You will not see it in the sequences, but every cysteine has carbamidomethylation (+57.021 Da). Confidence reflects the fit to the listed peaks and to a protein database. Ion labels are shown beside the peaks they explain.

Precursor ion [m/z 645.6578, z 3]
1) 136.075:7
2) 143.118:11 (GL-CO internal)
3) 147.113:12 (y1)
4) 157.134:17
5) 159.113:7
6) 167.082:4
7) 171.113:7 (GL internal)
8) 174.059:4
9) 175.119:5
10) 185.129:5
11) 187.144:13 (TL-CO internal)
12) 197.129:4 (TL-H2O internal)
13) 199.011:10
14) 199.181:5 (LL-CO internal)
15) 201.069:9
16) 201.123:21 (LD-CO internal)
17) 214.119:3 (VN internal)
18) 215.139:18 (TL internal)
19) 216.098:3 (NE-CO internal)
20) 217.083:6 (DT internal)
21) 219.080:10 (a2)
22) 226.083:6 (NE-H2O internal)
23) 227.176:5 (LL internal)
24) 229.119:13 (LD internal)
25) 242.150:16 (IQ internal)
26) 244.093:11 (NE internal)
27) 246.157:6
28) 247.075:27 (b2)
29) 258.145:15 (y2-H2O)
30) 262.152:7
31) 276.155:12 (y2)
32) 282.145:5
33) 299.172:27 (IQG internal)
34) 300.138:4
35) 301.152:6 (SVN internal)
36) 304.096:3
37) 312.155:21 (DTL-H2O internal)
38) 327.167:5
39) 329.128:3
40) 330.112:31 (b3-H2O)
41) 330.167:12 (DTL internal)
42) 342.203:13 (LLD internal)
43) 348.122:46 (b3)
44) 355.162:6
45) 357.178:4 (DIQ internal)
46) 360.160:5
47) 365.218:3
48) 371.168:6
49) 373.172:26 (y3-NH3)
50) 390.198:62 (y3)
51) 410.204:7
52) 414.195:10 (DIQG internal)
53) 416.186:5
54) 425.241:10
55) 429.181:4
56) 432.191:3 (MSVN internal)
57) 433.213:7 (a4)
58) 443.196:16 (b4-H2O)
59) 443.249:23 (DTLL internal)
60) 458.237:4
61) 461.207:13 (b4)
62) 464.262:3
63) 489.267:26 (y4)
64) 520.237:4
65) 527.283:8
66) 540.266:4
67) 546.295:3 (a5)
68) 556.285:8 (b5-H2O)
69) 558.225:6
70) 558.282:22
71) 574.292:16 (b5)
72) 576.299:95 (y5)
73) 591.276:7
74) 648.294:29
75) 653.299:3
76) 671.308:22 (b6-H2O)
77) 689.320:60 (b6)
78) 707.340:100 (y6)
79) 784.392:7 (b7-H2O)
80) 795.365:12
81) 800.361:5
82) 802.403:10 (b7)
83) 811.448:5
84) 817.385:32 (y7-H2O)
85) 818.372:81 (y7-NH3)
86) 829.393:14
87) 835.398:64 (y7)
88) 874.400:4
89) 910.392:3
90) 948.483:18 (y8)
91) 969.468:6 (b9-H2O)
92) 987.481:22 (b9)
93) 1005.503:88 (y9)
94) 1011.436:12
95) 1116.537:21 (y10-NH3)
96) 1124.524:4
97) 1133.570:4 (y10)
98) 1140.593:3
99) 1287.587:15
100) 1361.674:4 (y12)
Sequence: MDTLLDIQGLQMSVNEK
Chance of being right: 0.99
Could also be: none close
Modified residues: none
Chemical formula: C81H139N21O29S2
Calculated mass: 1933.9489 Da
Explained intensity: 79%
Bonds covered: 15 of 16
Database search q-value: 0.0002
Protein match: Component of SufBCD complex, ATP-binding component of ABC superfamily (sufC, A0A0B7GTI4)
Residues: 1-17

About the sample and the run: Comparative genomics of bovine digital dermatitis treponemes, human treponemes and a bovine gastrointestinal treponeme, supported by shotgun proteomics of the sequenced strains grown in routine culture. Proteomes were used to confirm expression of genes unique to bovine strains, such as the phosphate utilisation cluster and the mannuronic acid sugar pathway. The sample: organism: Treponema phagedenis; material: cell pellet. Cleavage enzyme: trypsin. The experiment used Q Exactive as its mass spectrometer.